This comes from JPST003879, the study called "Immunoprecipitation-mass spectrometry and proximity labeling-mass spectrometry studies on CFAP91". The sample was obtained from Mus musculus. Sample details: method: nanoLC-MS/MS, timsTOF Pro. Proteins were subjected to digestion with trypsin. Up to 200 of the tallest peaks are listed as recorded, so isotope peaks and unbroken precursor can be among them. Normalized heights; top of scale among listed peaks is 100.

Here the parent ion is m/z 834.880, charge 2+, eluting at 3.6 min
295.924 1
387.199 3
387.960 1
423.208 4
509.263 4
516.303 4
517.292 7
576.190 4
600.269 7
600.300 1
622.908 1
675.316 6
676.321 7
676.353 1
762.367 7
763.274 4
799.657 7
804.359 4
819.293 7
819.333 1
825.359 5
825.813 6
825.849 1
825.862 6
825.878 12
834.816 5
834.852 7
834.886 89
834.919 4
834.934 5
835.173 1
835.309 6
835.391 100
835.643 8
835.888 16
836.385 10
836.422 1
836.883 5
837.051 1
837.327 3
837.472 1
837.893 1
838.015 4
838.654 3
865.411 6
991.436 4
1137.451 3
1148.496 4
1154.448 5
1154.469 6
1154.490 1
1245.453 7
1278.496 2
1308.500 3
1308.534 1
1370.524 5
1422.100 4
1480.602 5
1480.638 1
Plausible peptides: {"[+57.0215]-LKSEC[+57.0215]ESQEC[+57.0215]ITK": "30%"}
Observed mass: 1667.745 Da
Fragment ions:
y7 865.411
y9 1154.490
b5 675.316
b6 804.359
b9 1148.496
b10 1308.534
y9-17 1137.451
y12-18 1480.638
prec-18^2 825.878
prec^2 834.886